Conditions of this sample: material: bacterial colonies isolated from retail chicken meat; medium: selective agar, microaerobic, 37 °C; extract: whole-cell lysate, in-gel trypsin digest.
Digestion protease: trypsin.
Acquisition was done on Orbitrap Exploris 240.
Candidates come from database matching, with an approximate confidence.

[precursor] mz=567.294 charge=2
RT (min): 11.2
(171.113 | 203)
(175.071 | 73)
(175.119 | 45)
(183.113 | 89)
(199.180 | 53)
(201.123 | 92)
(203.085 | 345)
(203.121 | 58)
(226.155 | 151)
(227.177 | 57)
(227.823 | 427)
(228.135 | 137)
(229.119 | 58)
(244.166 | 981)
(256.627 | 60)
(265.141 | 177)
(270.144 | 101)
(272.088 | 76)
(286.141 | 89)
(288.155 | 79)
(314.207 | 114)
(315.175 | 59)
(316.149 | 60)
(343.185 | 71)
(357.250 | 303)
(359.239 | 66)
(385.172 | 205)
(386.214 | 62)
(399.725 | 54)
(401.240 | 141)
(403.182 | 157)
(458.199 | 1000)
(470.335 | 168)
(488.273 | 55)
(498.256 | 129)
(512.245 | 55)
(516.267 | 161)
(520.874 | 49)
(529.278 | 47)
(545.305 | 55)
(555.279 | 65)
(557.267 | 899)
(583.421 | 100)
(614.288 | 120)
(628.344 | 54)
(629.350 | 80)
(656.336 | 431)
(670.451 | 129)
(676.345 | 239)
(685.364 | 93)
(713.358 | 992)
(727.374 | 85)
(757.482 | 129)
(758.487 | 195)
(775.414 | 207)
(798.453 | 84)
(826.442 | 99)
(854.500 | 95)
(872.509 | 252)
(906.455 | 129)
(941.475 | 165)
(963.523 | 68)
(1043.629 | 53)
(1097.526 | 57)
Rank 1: GAVMVMADLAR (prob. 90%)
PTMs: none
Calculated monoisotopic mass: 1132.5733 Da
Share of listed intensity explained: 8%
Backbone bonds with an ion: 6 of 10
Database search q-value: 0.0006
Peak labels: 676.345 y6; 775.414 y7; 228.135 b3; 906.455 y8; 359.239 y3; 545.305 y5; 175.119 y1
Probably co-isolated: GREDVVGLDSSIILPK [z=3] - 244.166 y2; 357.250 y3; 458.199 b4; 470.335 y4; 557.267 b5; 583.421 y5; 656.336 b6; 670.451 y6; 713.358 b7; 757.482 y7; 826.442 b8; 872.509 y8; 941.475 b9